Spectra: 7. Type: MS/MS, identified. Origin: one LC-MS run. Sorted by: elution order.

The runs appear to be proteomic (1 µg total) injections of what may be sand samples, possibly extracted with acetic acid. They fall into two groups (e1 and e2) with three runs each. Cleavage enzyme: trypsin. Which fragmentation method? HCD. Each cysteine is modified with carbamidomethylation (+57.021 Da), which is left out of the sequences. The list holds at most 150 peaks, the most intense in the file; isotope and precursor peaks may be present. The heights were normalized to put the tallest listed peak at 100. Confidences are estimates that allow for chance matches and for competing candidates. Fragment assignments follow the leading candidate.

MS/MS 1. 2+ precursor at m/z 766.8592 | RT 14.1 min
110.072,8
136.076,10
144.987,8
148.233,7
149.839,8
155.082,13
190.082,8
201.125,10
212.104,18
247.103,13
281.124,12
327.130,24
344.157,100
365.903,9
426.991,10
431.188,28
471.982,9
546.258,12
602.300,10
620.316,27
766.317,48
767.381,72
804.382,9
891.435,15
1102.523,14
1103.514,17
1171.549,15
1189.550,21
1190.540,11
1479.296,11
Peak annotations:
| m/z | ion |
|---|---|
| 110.07 | immonium H |
| 155.08 | GP internal |
| 190.08 | y2 |
| 212.10 | PN internal |
| 247.10 | y3 |
| 327.13 | y4-17 |
| 344.16 | y4 |
| 431.19 | y5 |
| 602.30 | b6-18 |
| 620.32 | b6 |
| 891.44 | b9 |
| 1102.52 | b11 |
| 1171.55 | b12-18 |
| 1189.55 | b12 |
Match: LGPQHSPSSPNSPGGN
Match confidence: high
Matched intensity: 54%; Residues whose order the peaks leave open: L1-S6, P7-S9, P10-N11, G15-N16

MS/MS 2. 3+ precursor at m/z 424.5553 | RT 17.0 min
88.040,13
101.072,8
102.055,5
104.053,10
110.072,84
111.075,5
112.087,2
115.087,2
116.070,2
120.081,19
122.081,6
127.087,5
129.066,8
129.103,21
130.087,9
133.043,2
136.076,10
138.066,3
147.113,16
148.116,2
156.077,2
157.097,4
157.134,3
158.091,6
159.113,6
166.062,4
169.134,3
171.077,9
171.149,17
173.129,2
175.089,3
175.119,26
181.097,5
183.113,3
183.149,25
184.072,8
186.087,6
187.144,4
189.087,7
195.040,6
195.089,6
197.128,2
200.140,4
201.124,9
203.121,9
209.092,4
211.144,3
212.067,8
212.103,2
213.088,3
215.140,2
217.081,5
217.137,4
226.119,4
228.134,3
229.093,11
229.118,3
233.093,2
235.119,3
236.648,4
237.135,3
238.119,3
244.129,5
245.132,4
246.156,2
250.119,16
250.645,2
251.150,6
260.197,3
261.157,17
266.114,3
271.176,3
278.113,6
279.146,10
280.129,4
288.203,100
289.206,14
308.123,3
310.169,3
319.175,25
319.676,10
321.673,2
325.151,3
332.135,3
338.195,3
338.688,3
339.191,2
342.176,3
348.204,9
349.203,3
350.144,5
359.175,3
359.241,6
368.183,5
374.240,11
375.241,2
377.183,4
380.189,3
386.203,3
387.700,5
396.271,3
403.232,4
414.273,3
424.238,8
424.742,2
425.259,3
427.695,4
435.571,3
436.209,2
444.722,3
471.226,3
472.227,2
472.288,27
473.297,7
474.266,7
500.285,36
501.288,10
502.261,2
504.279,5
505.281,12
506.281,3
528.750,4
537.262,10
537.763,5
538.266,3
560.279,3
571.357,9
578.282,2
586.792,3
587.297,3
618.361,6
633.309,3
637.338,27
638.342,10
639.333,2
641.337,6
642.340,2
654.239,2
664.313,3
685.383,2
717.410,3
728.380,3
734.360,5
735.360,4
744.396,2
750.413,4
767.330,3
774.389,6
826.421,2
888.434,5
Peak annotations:
| m/z | ion |
|---|---|
| 88.04 | immonium D |
| 101.07 | immonium Q |
| 110.07 | immonium H |
| 111.08 | immonium H iso1 |
| 112.09 | immonium R-17 |
| 136.08 | immonium Y |
| 158.09 | y1-17 |
| 171.15 | a2 |
| 175.12 | y1 |
| 246.16 | y2 |
| 310.17 | y5-18^2 |
| 319.18 | y5^2 |
| 319.68 | y5^2 iso1 |
| 359.24 | y3 |
| 387.70 | y6^2 |
| 436.21 | y7-17^2 |
| 444.72 | y7^2 |
| 474.27 | y4 |
| 528.75 | y9-17^2 |
| 537.26 | y9^2 |
| 537.76 | y9^2 iso1 |
| 538.27 | y9^2 iso2 |
| 578.28 | y10-17^2 |
| 586.79 | y10^2 |
| 587.30 | y10^2 iso1 |
| 637.34 | y5 |
| 638.34 | y5 iso1 |
| 774.39 | y6 |
| 888.43 | y7 |
Match: VVGQNHYDIAR
Match confidence: very high
Matched intensity: 29%; Residues whose order the peaks leave open: G3-Q4

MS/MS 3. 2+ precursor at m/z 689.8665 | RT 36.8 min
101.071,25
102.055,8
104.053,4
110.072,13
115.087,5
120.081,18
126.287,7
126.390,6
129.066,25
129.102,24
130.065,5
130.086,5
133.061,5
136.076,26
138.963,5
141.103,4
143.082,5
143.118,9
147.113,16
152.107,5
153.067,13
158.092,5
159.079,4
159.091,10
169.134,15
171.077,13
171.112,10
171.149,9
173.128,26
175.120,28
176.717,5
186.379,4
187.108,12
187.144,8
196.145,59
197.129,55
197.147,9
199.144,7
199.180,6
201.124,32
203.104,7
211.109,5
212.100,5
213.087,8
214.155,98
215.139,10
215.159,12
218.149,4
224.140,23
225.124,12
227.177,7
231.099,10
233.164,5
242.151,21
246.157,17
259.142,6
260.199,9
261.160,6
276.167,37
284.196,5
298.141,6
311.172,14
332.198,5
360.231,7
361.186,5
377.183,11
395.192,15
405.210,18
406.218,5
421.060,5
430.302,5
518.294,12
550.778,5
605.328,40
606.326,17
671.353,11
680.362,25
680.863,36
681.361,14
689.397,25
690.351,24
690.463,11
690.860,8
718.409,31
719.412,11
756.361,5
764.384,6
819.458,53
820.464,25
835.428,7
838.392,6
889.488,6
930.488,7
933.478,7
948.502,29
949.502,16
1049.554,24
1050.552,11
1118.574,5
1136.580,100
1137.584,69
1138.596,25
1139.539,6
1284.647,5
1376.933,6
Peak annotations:
| m/z | ion |
|---|---|
| 101.07 | a1 |
| 102.06 | immonium E |
| 158.09 | y1-17 |
| 173.13 | IS-28 internal |
| 175.12 | y1 |
| 187.14 | TL-28 internal |
| 197.13 | TL-18 internal |
| 201.12 | IS internal |
| 203.10 | TE-28 internal |
| 213.09 | TE-18 internal |
| 214.16 | a2 |
| 215.14 | TL internal |
| 215.16 | a2 iso1 |
| 224.14 | b2-18 |
| 225.12 | b2-17 |
| 231.10 | TE internal |
| 242.15 | b2 |
| 259.14 | y2-17 |
| 276.17 | y2 |
| 311.17 | b3-18 |
| 405.21 | y3 |
| 406.22 | y3 iso1 |
| 518.29 | y4 |
| 605.33 | y5 |
| 606.33 | y5 iso1 |
| 680.36 | precursor-18^2 |
| 680.86 | precursor-17^2 |
| 681.36 | precursor-17^2 iso1 |
| 718.41 | y6 |
| 719.41 | y6 iso1 |
| 819.46 | y7 |
| 820.46 | y7 iso1 |
| 930.49 | y8-18 |
| 948.50 | y8 |
| 949.50 | y8 iso1 |
| 1049.55 | y9 |
| 1050.55 | y9 iso1 |
| 1118.57 | y10-18 |
| 1136.58 | y10 |
| 1137.58 | y10 iso1 |
| 1138.60 | y10 iso2 |
Match: QISTETLSIETR via the M+1 peak
Match confidence: very high
Matched intensity: 62%; Residues whose order the peaks leave open: Q1-I2

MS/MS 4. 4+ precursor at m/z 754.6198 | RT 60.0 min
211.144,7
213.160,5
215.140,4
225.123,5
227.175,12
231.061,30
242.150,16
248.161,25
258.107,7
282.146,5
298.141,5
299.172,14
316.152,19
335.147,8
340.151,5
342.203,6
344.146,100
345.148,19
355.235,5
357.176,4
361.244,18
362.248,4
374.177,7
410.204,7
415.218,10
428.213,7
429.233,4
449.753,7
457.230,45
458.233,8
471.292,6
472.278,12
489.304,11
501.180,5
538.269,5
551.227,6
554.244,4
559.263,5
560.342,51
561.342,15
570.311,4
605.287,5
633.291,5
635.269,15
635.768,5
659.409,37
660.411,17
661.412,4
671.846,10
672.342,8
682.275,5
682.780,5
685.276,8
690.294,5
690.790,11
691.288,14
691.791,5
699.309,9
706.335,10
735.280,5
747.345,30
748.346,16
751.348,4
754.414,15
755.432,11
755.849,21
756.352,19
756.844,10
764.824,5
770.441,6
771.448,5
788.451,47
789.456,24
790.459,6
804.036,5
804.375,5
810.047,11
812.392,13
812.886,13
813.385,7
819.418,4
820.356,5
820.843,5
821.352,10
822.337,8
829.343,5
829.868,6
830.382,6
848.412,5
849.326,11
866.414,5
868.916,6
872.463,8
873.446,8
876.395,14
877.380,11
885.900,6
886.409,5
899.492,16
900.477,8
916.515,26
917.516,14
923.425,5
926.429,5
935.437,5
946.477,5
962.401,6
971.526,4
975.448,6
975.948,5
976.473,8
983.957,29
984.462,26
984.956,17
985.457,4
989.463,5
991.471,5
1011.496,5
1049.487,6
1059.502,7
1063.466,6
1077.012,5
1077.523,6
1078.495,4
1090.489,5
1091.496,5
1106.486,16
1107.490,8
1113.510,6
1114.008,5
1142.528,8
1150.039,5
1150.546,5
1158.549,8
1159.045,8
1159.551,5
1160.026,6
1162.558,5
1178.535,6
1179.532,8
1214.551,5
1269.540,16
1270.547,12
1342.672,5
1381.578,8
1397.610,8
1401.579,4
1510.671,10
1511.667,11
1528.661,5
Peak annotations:
| m/z | ion |
|---|---|
| 215.14 | IT internal |
| 227.18 | LI internal |
| 231.06 | b2 |
| 242.15 | IQ internal |
| 248.16 | y2 |
| 258.11 | QE internal |
| 299.17 | VAQ internal |
| 316.15 | a3 |
| 342.20 | DLI internal |
| 344.15 | b3 |
| 345.15 | b3 iso1 |
| 355.24 | IIQ internal |
| 357.18 | QEV internal |
| 361.24 | y3 |
| 362.25 | y3 iso1 |
| 428.21 | QEVA internal |
| 429.23 | a4 |
| 449.75 | y8-18^2 |
| 457.23 | b4 |
| 458.23 | b4 iso1 |
| 471.29 | y4-18 |
| 472.28 | y4-17 |
| 489.30 | y4 |
| 560.34 | y5 |
| 561.34 | y5 iso1 |
| 570.31 | b5 |
| 659.41 | y6 |
| 660.41 | y6 iso1 |
| 661.41 | y6 iso2 |
| 770.44 | y7-18 |
| 771.45 | y7-18 iso1 |
| 788.45 | y7 |
| 789.46 | y7 iso1 |
| 790.46 | y7 iso2 |
| 866.41 | y15^2 |
| 899.49 | y8-17 |
| 916.52 | y8 |
| 917.52 | y8 iso1 |
| 975.45 | b17-17^2 |
| 975.95 | b17-17^2 iso1 |
| 983.96 | b17^2 |
| 984.46 | b17^2 iso1 |
| 984.96 | b17^2 iso2 |
| 985.46 | b17^2 iso3 |
| 991.47 | y17^2 |
| 1049.49 | b18^2 |
| 1077.01 | y19^2 |
| 1077.52 | y19^2 iso1 |
| 1113.51 | b19^2 |
| 1114.01 | b19^2 iso1 |
| 1150.04 | y20-17^2 |
| 1150.55 | y20-17^2 iso1 |
| 1158.55 | y20^2 |
| 1159.05 | y20^2 iso1 |
| 1159.55 | y20^2 iso2 |
Match: DDLIIQYGNLHHGNFNDMQEVAQITK via the M+2 peak
Match confidence: very high
Matched intensity: 52%; Residues whose order the peaks leave open: G8-N9, L10-H11, H12-D17, T25-K26

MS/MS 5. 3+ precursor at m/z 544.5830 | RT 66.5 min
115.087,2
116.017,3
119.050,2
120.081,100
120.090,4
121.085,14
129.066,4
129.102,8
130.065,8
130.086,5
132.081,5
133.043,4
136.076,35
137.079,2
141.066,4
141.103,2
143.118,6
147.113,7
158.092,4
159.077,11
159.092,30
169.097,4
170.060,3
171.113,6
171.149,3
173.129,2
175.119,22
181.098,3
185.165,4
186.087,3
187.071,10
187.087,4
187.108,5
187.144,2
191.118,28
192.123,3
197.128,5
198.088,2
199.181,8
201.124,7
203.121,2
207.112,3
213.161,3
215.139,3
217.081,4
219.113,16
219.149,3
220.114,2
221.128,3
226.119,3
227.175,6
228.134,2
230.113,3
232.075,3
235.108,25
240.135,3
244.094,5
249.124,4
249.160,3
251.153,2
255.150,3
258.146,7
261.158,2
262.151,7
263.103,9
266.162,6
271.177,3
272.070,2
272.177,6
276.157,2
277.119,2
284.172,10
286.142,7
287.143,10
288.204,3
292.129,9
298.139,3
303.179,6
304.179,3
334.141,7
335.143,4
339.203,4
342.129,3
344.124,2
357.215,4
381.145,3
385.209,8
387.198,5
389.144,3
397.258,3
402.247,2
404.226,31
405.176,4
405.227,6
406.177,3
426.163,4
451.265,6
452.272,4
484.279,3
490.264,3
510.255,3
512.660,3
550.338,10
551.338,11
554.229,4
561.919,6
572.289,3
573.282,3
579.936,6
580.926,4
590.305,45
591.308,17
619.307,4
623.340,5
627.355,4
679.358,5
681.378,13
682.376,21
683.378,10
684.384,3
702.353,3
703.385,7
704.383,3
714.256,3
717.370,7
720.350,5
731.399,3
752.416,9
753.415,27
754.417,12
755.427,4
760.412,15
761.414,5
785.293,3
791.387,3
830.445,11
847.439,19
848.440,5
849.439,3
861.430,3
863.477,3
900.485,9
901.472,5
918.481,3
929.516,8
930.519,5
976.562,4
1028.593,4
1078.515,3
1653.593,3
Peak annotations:
| m/z | ion |
|---|---|
| 120.08 | immonium F |
| 121.09 | immonium F iso1 |
| 133.04 | immonium C(cam) |
| 136.08 | immonium Y |
| 137.08 | immonium Y iso1 |
| 141.07 | AS-18 internal |
| 143.12 | GL-28 internal |
| 158.09 | y1-17 |
| 159.08 | AS internal |
| 159.09 | immonium W |
| 171.11 | GL internal |
| 175.12 | y1 |
| 230.11 | TQ internal |
| 232.08 | CA internal |
| 235.11 | a2 |
| 240.14 | SGL-18 internal |
| 258.15 | SGL internal |
| 263.10 | b2 |
| 287.14 | y4-17^2 |
| 292.13 | YQ internal |
| 303.18 | y2 |
| 304.18 | y2 iso1 |
| 387.20 | y3-17 |
| 404.23 | y3 |
| 405.23 | y3 iso1 |
| 426.16 | b3 |
| 554.23 | b4 |
| 572.29 | y4-18 |
| 573.28 | y4-17 |
| 590.31 | y4 |
| 591.31 | y4 iso1 |
| 703.39 | y5 |
| 704.38 | y5 iso1 |
| 714.26 | b5 |
| 760.41 | y6 |
| 761.41 | y6 iso1 |
| 785.29 | b6 |
| 847.44 | y7 |
| 848.44 | y7 iso1 |
| 849.44 | y7 iso2 |
| 918.48 | y8 |
| 1078.52 | y9 |
Match: N(+0.98)FYQCASGLWTQR
Match confidence: very high
Matched intensity: 47%; Residues whose order the peaks leave open: N1-F2

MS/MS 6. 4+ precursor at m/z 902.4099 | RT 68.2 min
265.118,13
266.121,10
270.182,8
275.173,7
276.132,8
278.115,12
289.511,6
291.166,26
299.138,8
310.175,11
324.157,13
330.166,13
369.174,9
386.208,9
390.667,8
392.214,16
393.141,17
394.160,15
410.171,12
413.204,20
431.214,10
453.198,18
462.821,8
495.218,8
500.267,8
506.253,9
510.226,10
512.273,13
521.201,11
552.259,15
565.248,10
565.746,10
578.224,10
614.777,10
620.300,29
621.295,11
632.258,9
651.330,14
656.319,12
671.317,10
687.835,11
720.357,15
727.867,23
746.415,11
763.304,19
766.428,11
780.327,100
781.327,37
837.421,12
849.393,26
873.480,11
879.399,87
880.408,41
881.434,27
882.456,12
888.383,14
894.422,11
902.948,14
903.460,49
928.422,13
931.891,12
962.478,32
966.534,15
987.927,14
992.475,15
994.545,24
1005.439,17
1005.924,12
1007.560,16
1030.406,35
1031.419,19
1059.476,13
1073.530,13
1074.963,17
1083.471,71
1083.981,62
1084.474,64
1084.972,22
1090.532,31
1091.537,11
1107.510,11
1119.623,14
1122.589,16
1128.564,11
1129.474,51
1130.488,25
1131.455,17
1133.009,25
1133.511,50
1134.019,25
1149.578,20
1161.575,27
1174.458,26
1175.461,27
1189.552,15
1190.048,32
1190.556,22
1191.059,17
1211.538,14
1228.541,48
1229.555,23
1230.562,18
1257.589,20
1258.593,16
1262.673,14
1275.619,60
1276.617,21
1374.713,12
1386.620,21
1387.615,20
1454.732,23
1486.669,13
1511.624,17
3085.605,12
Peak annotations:
| m/z | ion |
|---|---|
| 270.18 | LVG internal |
| 278.12 | b3 |
| 291.17 | y3 |
| 324.16 | PPE internal |
| 390.67 | y7^2 |
| 392.21 | y4 |
| 393.14 | b4 |
| 453.20 | PPEE internal |
| 506.25 | y5 |
| 521.20 | b5 |
| 578.22 | b6 |
| 620.30 | y6 |
| 763.30 | y7-17 |
| 780.33 | y7 |
| 781.33 | y7 iso1 |
| 879.40 | y8 |
| 880.41 | y8 iso1 |
| 888.38 | y15^2 |
| 931.89 | y16^2 |
| 992.48 | y9 |
| 1005.44 | y17^2 |
| 1030.41 | b10 |
| 1031.42 | b10 iso1 |
| 1074.96 | y19-17^2 |
| 1083.47 | y19^2 |
| 1083.98 | y19^2 iso1 |
| 1084.47 | y19^2 iso2 |
| 1084.97 | y19^2 iso3 |
| 1107.51 | y10 |
| 1129.47 | b11 |
| 1133.01 | y20^2 |
| 1133.51 | y20^2 iso1 |
| 1134.02 | y20^2 iso2 |
| 1189.55 | y21^2 |
| 1190.05 | y21^2 iso1 |
| 1190.56 | y21^2 iso2 |
| 1191.06 | y21^2 iso3 |
| 1211.54 | b12-17 |
| 1228.54 | b12 |
| 1229.56 | b12 iso1 |
| 1230.56 | b12 iso2 |
Match: GGYDQGPPEEVVLVGVFSHQCQDDIVCNNTSGK via the M+1 peak
Match confidence: high
Matched intensity: 50%; Residues whose order the peaks leave open: G1-Y3, P7-E10, G15-V16, H19-D23, S31-K33

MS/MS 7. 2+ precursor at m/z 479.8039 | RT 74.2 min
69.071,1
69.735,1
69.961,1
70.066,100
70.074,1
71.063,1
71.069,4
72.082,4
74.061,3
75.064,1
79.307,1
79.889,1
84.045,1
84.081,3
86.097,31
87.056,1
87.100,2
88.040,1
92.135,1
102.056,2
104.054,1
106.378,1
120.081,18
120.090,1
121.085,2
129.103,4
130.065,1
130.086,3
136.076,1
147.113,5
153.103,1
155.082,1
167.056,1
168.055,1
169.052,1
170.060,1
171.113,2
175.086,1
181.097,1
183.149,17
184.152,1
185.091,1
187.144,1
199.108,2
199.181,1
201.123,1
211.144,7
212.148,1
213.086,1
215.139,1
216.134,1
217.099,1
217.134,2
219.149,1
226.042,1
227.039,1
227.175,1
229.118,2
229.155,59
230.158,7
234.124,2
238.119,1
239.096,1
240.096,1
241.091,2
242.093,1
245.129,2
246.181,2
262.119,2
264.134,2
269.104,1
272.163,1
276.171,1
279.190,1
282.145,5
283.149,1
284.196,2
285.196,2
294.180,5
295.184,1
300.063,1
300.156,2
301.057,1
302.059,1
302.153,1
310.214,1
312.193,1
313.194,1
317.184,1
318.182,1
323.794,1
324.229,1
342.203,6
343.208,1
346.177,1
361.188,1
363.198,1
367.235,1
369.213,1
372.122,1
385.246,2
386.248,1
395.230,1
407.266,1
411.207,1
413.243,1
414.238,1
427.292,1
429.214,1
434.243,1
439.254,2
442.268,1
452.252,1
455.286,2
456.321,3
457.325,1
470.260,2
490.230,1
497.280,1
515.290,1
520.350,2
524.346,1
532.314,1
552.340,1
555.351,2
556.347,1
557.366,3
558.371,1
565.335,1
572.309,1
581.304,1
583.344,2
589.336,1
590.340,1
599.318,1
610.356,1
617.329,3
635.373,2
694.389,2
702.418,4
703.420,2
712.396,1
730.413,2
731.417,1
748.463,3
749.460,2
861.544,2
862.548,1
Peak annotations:
| m/z | ion |
|---|---|
| 70.07 | immonium P |
| 71.07 | immonium P iso1 |
| 84.08 | immonium K-17 |
| 86.10 | immonium L/I |
| 87.10 | immonium L/I iso1 |
| 88.04 | immonium D |
| 120.08 | immonium F |
| 121.09 | immonium F iso1 |
| 129.10 | y1-18 |
| 130.09 | y1-17 |
| 147.11 | y1 |
| 183.15 | a2 |
| 184.15 | a2 iso1 |
| 199.18 | LI-28 internal |
| 201.12 | ID-28 internal |
| 211.14 | b2 |
| 212.15 | b2 iso1 |
| 227.18 | LI internal |
| 229.12 | ID internal |
| 276.17 | y2-18 |
| 294.18 | y2 |
| 295.18 | y2 iso1 |
| 324.23 | b3 |
| 342.20 | LID internal |
| 343.21 | LID internal iso1 |
| 407.27 | y3 |
| 439.25 | b4 |
| 455.29 | LIDL internal |
| 520.35 | y4 |
| 524.35 | a5 |
| 552.34 | b5 |
| 635.37 | y5 |
| 748.46 | y6 |
| 749.46 | y6 iso1 |
| 861.54 | y7 |
| 862.55 | y7 iso1 |
Match: PLIDLLFK
Match confidence: high
Matched intensity: 55%; Residues whose order the peaks leave open: none